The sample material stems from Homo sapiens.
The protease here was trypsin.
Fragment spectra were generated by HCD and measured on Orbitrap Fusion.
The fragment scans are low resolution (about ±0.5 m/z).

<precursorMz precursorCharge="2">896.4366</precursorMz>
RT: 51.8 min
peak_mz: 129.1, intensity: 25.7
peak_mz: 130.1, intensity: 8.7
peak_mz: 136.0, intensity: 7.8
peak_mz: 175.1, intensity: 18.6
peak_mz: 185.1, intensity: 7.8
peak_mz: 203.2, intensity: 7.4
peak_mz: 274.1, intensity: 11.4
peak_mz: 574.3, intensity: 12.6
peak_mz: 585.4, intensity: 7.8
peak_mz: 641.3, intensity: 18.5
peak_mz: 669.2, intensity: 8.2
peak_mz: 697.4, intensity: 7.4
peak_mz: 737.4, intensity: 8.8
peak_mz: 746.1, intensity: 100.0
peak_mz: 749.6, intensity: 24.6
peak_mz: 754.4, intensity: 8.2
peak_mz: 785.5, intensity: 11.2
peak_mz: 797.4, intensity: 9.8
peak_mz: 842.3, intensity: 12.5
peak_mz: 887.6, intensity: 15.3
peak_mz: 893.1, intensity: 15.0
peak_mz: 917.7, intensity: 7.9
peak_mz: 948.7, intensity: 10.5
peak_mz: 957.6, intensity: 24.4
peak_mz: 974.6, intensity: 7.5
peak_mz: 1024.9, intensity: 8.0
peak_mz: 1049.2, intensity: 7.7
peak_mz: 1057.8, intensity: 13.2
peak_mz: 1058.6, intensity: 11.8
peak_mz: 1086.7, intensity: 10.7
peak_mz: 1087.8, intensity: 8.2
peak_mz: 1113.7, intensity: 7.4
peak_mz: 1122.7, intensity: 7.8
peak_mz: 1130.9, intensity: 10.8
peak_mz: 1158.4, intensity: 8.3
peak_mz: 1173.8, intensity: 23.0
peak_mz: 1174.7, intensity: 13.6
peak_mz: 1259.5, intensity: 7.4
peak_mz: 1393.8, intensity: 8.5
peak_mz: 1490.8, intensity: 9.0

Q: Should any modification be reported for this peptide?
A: Modifications to report: none.

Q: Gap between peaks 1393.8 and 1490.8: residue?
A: Measured gap 97.0 versus residue mass 97.1: a match to proline (P).

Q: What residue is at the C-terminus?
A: R, that is, arginine.

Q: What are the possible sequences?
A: DWPGYSEGDQQLLKR, very strong

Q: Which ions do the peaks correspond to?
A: imm(Y) (136.0), y_1 (175.1), a_2 (274.1), y_11++ (669.2), y_12++ (697.4), y_13++ (746.1), y_6 (785.5), precursor-H2O++ (887.6), y_8 (957.6), y_9 (1086.7), y_9 isotope (1087.8), y_10 (1173.8), y_10 isotope (1174.7), y_12 (1393.8), y_13 (1490.8)

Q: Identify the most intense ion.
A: At m/z 746.1: y_13++, corresponding to the last 13 residues (PGYSEGDQQLLKR), charge 2+.

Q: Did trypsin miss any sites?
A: 1 skipped, after K14.

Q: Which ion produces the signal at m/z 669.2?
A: m/z 669.2: y_11++, the last 11 residues (YSEGDQQLLKR), charge 2+.

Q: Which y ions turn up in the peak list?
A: y1, y6, y8, y9, y10, y11, y12 and y13.